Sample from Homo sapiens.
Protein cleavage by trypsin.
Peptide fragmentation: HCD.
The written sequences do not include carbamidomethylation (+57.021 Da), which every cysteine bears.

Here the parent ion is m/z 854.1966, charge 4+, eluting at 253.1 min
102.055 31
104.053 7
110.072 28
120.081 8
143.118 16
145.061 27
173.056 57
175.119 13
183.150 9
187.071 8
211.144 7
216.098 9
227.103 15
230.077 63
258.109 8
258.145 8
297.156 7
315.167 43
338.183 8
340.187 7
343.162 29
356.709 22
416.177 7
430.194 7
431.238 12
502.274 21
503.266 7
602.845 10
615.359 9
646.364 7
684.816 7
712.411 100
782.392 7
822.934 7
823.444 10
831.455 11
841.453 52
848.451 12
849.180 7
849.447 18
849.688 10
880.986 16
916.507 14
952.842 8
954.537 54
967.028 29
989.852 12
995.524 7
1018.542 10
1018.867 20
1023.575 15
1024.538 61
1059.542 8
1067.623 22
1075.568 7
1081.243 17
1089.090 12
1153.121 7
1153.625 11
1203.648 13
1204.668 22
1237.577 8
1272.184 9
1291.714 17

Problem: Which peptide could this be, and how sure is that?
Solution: (carb)-EGISQEALHTQMLTAVQEISHLIEPLANAAR, probability 0.99

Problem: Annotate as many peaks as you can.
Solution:
y7	712.411
b2	230.077
y28 3+	1024.538
b1	173.056
y9	954.537
y8	841.453
a3	315.167
immonium E	102.055
b3	343.162
y18 2+	967.028
immonium H	110.072
a1	145.061
y7 2+	356.709
y10	1067.623
y5	502.274
y30 3+	1081.243
y12	1291.714
y16 2+	880.986
y19 2+	1023.575
int(EP)	227.103
y17 2+	916.507
y1	175.119
y22 2+	1203.648
y20 2+	1089.090
y4	431.238
y23 3+	848.451
y15 2+	831.455
y21 2+ isotope	1153.625
y11 2+	602.845
prec-H2O 4+	849.688
y8-H2O	823.444
int(PL-CO)	183.150
y6	615.359
int(SQ)	216.098
y23 2+	1272.184
int(GIS)	258.145
y26 3+	952.842
b11	1237.577
int(QE)	258.109
int(ISH)	338.183
y27 3+	995.524
int(IEP)	340.187
b4	430.194
b12 2+	684.816
int(SQEA)	416.177
y21 2+	1153.121
y12 2+	646.364
immonium M	104.053
y15-NH3 2+	822.934
int(PL)	211.144

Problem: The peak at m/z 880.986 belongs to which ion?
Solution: Peak m/z 880.986 -> y16 2+: the last 16 residues (VQEISHLIEPLANAAR), charge 2+.